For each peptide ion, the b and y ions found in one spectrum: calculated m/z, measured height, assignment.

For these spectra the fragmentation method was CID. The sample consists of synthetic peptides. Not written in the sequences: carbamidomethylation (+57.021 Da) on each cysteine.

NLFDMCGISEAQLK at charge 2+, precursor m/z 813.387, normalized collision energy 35
699.8232; 100 y12(2+) | 675.3672; 83 y6 | 1398.6392; 44 y12 | 1005.5034; 42 y9 | 845.4727; 38 y8 | 1251.5708; 37 y11 | 951.4063; 30 b8 | 1238.5181; 25 b11
1136.5438; 22 y10 | 459.2926; 17 y4 | 781.3008; 16 b6 | 588.3351; 14 y5 | 375.2027; 12 b3 | 756.3653; 11 y13(2+) | 621.2701; 10 b5 | 788.4512; 9 y7
388.2554; 9 y3 | 490.2296; 9 b4 | 1366.5765; 8 b12 | 1479.6606; 8 b13 | 1167.4810; 7 b10 | 1038.4384; 5 b9 | 260.1969; 4 y2 | 838.3222; 4 b7
568.7756; 2 y10(2+) | 626.2890; 2 y11(2+) | 423.2400; 1 y8(2+) | 503.2553; 1 y9(2+) | 228.1343; 1 b2 | 1511.7233; 1 y13 | 394.7292; 1 y7(2+)

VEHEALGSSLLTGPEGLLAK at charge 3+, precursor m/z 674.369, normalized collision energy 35
784.4564; 100 y8 | 619.3248; 85 b12(2+) | 885.5040; 62 y9 | 727.4349; 50 y7 | 568.8010; 47 b11(2+) | 728.4245; 20 y15(2+) | 647.8355; 17 b13(2+) | 443.2556; 16 y9(2+)
998.5881; 14 y10 | 512.2589; 13 b10(2+) | 902.4780; 12 b18(2+) | 1023.5106; 11 b10 | 845.9360; 9 b17(2+) | 364.2211; 8 y7(2+) | 499.7977; 7 y10(2+) | 1136.5946; 5 b11
331.2340; 5 y3 | 501.3395; 5 y5 | 760.8832; 5 b15(2+) | 910.4265; 5 b9 | 679.3409; 3 b6 | 455.7169; 3 b9(2+) | 392.7318; 3 y8(2+) | 823.3945; 3 b8
444.3181; 3 y4 | 218.1499; 3 y2 | 556.3397; 2 y11(2+) | 495.2198; 2 b4 | 566.2569; 2 b5 | 789.3939; 2 b16(2+) | 599.8557; 2 y12(2+) | 736.3624; 1 b7
366.1772; 1 b3 | 896.9938; 1 y18(2+) | 1294.6637; 1 b13 | 1237.6423; 1 b12 | 828.4644; 1 y17(2+) | 643.3718; 1 y13(2+) | 229.1183; 1 b2 | 1111.6721; 1 y11
763.9431; 1 y16(2+) | 412.2009; 1 b8(2+) | 1198.7042; 1 y12 | 696.3619; 1 b14(2+) | 248.1135; 1 b4(2+) | 340.1741; 1 b6(2+) | 1455.8417; 1 y15 | 315.6947; 1 y6(2+)

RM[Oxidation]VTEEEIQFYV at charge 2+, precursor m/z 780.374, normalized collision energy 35
721.8347; 100 b11(2+) | 640.3030; 86 b10(2+) | 1279.5988; 27 b10 | 1132.5303; 25 b9 | 1004.4717; 25 b8 | 762.3451; 17 b6 | 566.7688; 15 b9(2+) | 281.1496; 12 y2
556.2766; 9 y4 | 428.2180; 7 y3 | 891.3876; 7 b7 | 502.7395; 4 b8(2+) | 633.3025; 4 b5 | 669.3607; 3 y5 | 504.2599; 2 b4 | 403.2122; 1 b3
798.4033; 1 y6 | 927.4458; 1 y7 | 1157.5361; 1 y9 | 446.1975; 1 b7(2+) | 304.1438; 1 b2 | 1056.4884; 1 y8 | 1442.6620; 1 b11 | 1256.6045; 1 y10

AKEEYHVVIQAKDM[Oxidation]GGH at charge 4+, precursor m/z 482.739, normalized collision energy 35
576.9385; 100 y15(3+) | 585.8004; 34 y11(2+) | 536.2662; 23 y10(2+) | 379.6770; 22 b6(2+) | 366.1607; 14 y7(2+) | 490.9101; 12 y13(3+) | 429.2112; 11 b7(2+) | 430.1900; 11 y8(2+)
504.5999; 10 b13(3+) | 758.3468; 10 b6 | 436.5557; 9 y12(3+) | 458.2245; 9 b4 | 532.1820; 8 y5 | 619.6368; 8 y16(3+) | 533.9243; 7 y14(3+) | 599.3168; 7 b10(2+)
572.6189; 7 b15(3+) | 731.3141; 6 y7 | 417.1551; 6 y4 | 591.6260; 6 b16(3+) | 200.1394; 5 b2 | 654.3299; 4 y12(2+) | 634.8353; 4 b11(2+) | 156.0768; 4 y1
660.2770; 3 y6 | 735.8616; 3 y13(2+) | 621.2878; 3 b5 | 486.7320; 2 y9(2+) | 535.2875; 2 b9(2+) | 466.2576; 2 b12(3+) | 399.8803; 2 b10(3+) | 357.1941; 2 b9(3+)
311.1476; 2 b5(2+) | 330.6421; 2 y6(2+) | 698.8828; 2 b12(2+) | 357.8466; 2 y10(3+) | 390.8694; 1 y11(3+) | 213.0982; 1 y2 | 329.1819; 1 b3 | 859.3727; 1 y8
270.1197; 1 y3 | 800.3828; 1 y14(2+) | 956.4836; 1 b8 | 857.4152; 1 b7 | 1069.5676; 1 b9 | 266.5946; 1 y5(2+) | 972.4567; 1 y9 | 324.8238; 1 y9(3+)
858.4247; 1 b15(2+) | 286.4766; 1 b7(3+) | 423.5593; 1 b11(3+) | 864.9041; 1 y15(2+) | 209.0812; 1 y4(2+) | 1071.5251; 1 y10 | 220.7638; 1 y6(3+) | 244.4429; 1 y7(3+)
287.1291; 1 y8(3+) | 165.0946; 1 b3(2+) | 229.6159; 1 b4(2+) | 1197.6262; 1 b10 | 478.7455; 1 b8(2+) | 319.4994; 1 b8(3+) | 928.9516; 1 y16(2+)

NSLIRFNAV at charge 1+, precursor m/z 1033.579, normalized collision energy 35
584.3515; 100 b5 | 916.4999; 88 b8 | 845.4628; 61 b7 | 315.1663; 39 b3 | 919.5359; 27 y8 | 832.5040; 26 y7 | 606.3358; 23 y5 | 731.4199; 23 b6
719.4199; 21 y6 | 428.2504; 19 b4 | 450.2347; 4 y4 | 303.1663; 1 y3

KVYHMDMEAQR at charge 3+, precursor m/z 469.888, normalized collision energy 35
640.2816; 100 y10(2+) | 590.7473; 55 y9(2+) | 634.2977; 51 y5 | 503.2572; 45 y4 | 509.2157; 45 y8(2+) | 374.2146; 43 y3 | 749.3246; 39 y6 | 387.6838; 31 b6(2+)
528.2929; 31 b4 | 440.6862; 26 y7(2+) | 517.7253; 17 b8(2+) | 453.2040; 17 b7(2+) | 880.3652; 12 y7 | 375.1660; 9 y6(2+) | 303.1775; 8 y2 | 317.6525; 6 y5(2+)
175.1190; 6 y1 | 330.1703; 6 b5(2+) | 553.2439; 6 b9(2+) | 264.6501; 4 b4(2+) | 617.2732; 4 b10(2+) | 774.3604; 4 b6 | 391.2340; 2 b3 | 659.3334; 2 b5
1017.4241; 2 y8 | 228.1707; 1 b2 | 905.4008; 1 b7 | 187.6110; 1 y3(2+) | 252.1323; 1 y4(2+) | 1105.4805; 1 b9 | 1034.4434; 1 b8 | 152.0924; 1 y2(2+)
196.1206; 1 b3(2+)

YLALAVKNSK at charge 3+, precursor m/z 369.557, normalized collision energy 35
415.7584; 100 y8(2+) | 472.3004; 33 y9(2+) | 277.1547; 11 b2 | 380.2398; 2 y7(2+) | 380.2418; 2 b7(2+) | 323.6978; 2 y6(2+) | 147.1128; 2 y1 | 646.3882; 2 y6
348.1878; 1 y3 | 348.1918; 1 b3 | 575.3511; 1 y5 | 476.2827; 1 y4 | 532.3130; 1 b5 | 288.1792; 1 y5(2+) | 238.6450; 1 y4(2+) | 631.3813; 1 b6
759.4723; 1 y7 | 759.4763; 1 b7 | 461.2758; 1 b4 | 234.1448; 1 y2

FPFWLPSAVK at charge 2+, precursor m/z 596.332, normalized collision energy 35
522.7975; 100 y9(2+) | 947.5349; 64 y8 | 800.4665; 61 y7 | 614.3872; 52 y6 | 501.3031; 47 y5 | 245.1284; 17 b2 | 474.2711; 14 y8(2+) | 691.3602; 14 b5
392.1969; 12 b3 | 578.2762; 12 b4 | 1045.5505; 11 b9 | 946.4822; 5 b8 | 1044.5876; 5 y9 | 246.1812; 3 y2 | 404.2504; 1 y4 | 317.2183; 1 y3
788.4130; 1 b6 | 875.4450; 1 b7 | 400.7369; 1 y7(2+) | 307.6972; 1 y6(2+) | 251.1552; 1 y5(2+)

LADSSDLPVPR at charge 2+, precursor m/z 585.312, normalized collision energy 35
468.2929; 100 y4 | 702.3304; 49 b7 | 272.1717; 38 y2 | 898.4517; 36 b9 | 985.4949; 35 y9 | 696.4039; 24 y6 | 783.4359; 20 y7 | 387.1874; 14 b4
870.4680; 13 y8 | 581.3770; 9 y5 | 474.2195; 7 b5 | 300.1554; 7 b3 | 185.1284; 6 b2 | 493.2511; 5 y9(2+) | 371.2401; 5 y3 | 799.3832; 3 b8
1056.5320; 3 y10 | 175.1190; 2 y1 | 528.7697; 2 y10(2+) | 995.5044; 2 b10 | 589.2464; 1 b6 | 291.1921; 1 y5(2+)

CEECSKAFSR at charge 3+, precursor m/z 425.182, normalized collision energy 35
419.1231; 100 b3 | 492.7320; 29 y8(2+) | 480.2565; 14 y4 | 409.2194; 13 y3 | 557.2533; 11 y9(2+) | 262.1510; 7 y2 | 397.6440; 6 b6(2+) | 290.0805; 5 b2
348.1954; 4 y6(2+) | 506.6968; 2 b8(2+) | 175.1190; 2 y1 | 579.1537; 2 b4 | 550.2128; 2 b9(2+) | 608.3515; 2 y5 | 304.6794; 2 y5(2+) | 240.6319; 2 y4(2+)
666.1858; 1 b5 | 695.3835; 1 y6 | 865.3179; 1 b7 | 433.1626; 1 b7(2+) | 794.2808; 1 b6

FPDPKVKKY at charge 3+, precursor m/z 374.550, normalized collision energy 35
381.7473; 100 y6(2+) | 360.1554; 50 b3 | 487.7871; 19 y8(2+) | 537.3395; 4 y4 | 439.2607; 3 y7(2+) | 470.7844; 2 b8(2+) | 310.1761; 2 y2 | 182.0812; 2 y1
665.4344; 1 y5 | 438.2711; 1 y3 | 245.1284; 1 b2 | 762.4872; 1 y6 | 293.1552; 1 b5(2+) | 269.1734; 1 y4(2+) | 406.7369; 1 b7(2+) | 812.4665; 1 b7
585.3031; 1 b5 | 457.2082; 1 b4 | 219.6392; 1 y3(2+) | 684.3715; 1 b6 | 877.5142; 1 y7

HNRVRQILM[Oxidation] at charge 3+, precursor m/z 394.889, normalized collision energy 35
509.3069; 100 b8(2+) | 452.7648; 19 b7(2+) | 166.0532; 15 y1 | 523.3004; 12 y8(2+) | 279.1373; 3 y2 | 332.1935; 2 b5(2+) | 466.2789; 2 y7(2+) | 204.6087; 1 b3(2+)
252.1091; 1 b2 | 507.2786; 1 b4 | 520.2800; 1 y4 | 254.1430; 1 b4(2+) | 338.6942; 1 y5(2+) | 408.2102; 1 b3 | 676.3810; 1 y5 | 775.4495; 1 y6
396.2228; 1 b6(2+) | 663.3798; 1 b5 | 904.5224; 1 b7

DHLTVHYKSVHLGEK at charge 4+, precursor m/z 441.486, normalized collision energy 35
432.9068; 100 y11(3+) | 504.2841; 76 y13(3+) | 539.6108; 51 b14(3+) | 530.7929; 30 y9(2+) | 466.5894; 26 y12(3+) | 253.0931; 24 b2 | 399.8840; 19 y10(3+) | 352.1797; 17 b6(2+)
477.5895; 16 b12(3+) | 446.2609; 13 y4 | 333.1768; 12 y3 | 292.1635; 9 y5(2+) | 147.1128; 7 y1 | 599.3224; 7 y10(2+) | 366.1772; 7 b3 | 449.2613; 6 y8(2+)
354.1977; 6 y9(3+) | 648.8566; 5 y11(2+) | 385.2138; 5 y7(2+) | 769.4203; 4 y7 | 566.2933; 4 b5 | 223.6341; 4 y4(2+) | 703.3522; 4 b6 | 549.9704; 4 y14(3+)
235.1223; 4 b6(3+) | 682.3882; 4 y6 | 341.6978; 4 y6(2+) | 583.3198; 4 y5 | 659.3386; 4 b11(2+) | 497.7589; 3 b8(2+) | 394.2085; 3 b10(3+) | 699.3804; 3 y12(2+)
276.1554; 3 y2 | 496.5966; 2 b13(3+) | 361.1857; 2 b9(3+) | 590.8091; 2 b10(2+) | 299.8433; 1 y8(3+) | 744.3913; 1 b13(2+) | 234.1161; 1 b4(2+) | 715.8806; 1 b12(2+)
866.4155; 1 b7 | 195.1115; 1 y5(3+) | 1060.5786; 1 y9 | 228.1343; 1 y6(3+) | 167.0921; 1 y3(2+) | 897.5153; 1 y8 | 824.4519; 1 y14(2+) | 257.1450; 1 y7(3+)

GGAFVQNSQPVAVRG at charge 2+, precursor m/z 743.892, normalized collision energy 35
598.3671; 100 y6 | 1055.5592; 32 y10 | 889.4163; 29 b9 | 402.2459; 28 y4 | 927.5007; 25 y9 | 726.4257; 21 y7 | 1085.5375; 18 b11 | 1255.6429; 18 b13
813.4577; 16 y8 | 651.3517; 15 y12(2+) | 1156.5746; 13 b12 | 686.8702; 12 y13(2+) | 331.2088; 12 y3 | 706.3757; 10 b14(2+) | 432.2242; 10 b5 | 232.1404; 7 y2
560.2827; 7 b6 | 1154.6277; 7 y11 | 674.3256; 5 b7 | 577.8174; 4 y11(2+) | 333.1557; 4 b4 | 761.3577; 3 b8 | 501.3144; 2 y5 | 528.2833; 2 y10(2+)
715.3810; 1 y14(2+) | 986.4690; 1 b10 | 464.2540; 1 y9(2+) | 1301.6960; 1 y12 | 407.2325; 1 y8(2+)